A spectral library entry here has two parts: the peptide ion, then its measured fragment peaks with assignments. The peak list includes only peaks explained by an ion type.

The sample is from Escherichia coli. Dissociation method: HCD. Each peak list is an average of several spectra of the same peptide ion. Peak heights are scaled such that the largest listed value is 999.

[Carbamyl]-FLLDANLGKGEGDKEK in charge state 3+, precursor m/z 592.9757
120.081	894	imm F
129.102	256	y1-H2O
130.087	70	y1-NH3
147.113	109	y1
159.076	30	int DA-CO
163.087	883	a1
186.088	48	int AN
186.123	30	int GK
187.071	30	int DA
191.082	821	b1
199.181	192	int LL-CO
200.139	33	int NL-CO
227.176	146	int LL
228.134	35	int NL
258.145	77	y2-H2O
276.153	72	y2
300.155	30	int LDA
301.115	121	int DAN
304.166	325	b2
342.203	47	int LLD
404.250	114	y3
414.197	102	int LDAN
474.245	47	y9 2+
530.788	44	y10 2+
576.299	70	y5
579.292	20	y11-NH3 2+
587.808	96	y11 2+
614.321	36	y12-H2O 2+
614.812	57	y12-NH3 2+
623.326	383	y12 2+
671.836	75	y13-H2O 2+
672.332	139	y13-NH3 2+
680.839	639	y13 2+
705.338	20	y6
728.375	119	y14-H2O 2+
728.871	120	y14-NH3 2+
737.381	999	y14 2+
742.388	44	b14-H2O 2+
744.356	22	y7-H2O
762.363	226	y7
784.921	41	y15-H2O 2+
785.414	64	y15-NH3 2+
793.924	359	y15 2+
890.459	63	y8
929.477	29	y9-H2O
947.478	256	y9
1060.565	54	y10
1174.604	36	y11
1183.602	19	b11-H2O
1360.668	27	y13
How sure: 99%

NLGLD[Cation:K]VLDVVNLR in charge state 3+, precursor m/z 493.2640
112.087	87	imm R-NH3
158.093	191	y1-NH3
175.119	809	y1
200.139	625	a2
228.134	208	b2
271.177	217	y2-NH3
288.204	201	y2
313.188	83	int VVN
385.220	363	y3-NH3
402.246	706	y3
479.229	290	int LD[Cation:K]VL
484.290	70	y4-NH3
501.315	999	y4
532.263	76	y9-NH3 2+
540.773	78	y9 2+
551.217	106	b5
600.383	712	y5
617.318	76	y11-NH3 2+
625.826	146	y11 2+
698.387	85	y6-NH3
715.409	506	y6
735.372	52	a7
763.367	131	b7
828.495	105	y7
878.399	109	b8
How sure: 99%